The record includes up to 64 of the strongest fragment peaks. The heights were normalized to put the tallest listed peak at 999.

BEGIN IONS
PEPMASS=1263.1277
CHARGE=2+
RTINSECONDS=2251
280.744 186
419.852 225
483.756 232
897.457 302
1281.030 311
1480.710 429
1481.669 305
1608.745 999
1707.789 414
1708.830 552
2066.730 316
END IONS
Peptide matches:
#1 QSVYLQVVQQYYEYFNNLAR | 0.60
Precursor neutral mass: 2524.241 Da
Annotation: 897.457 [y7]; 1480.710 [y11]; 1608.745 [y12]; 1707.789 [y13]

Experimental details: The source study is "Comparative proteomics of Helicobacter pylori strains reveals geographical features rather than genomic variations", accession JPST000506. Sample details: organism: Helicobacter pylori. Digestion: trypsin.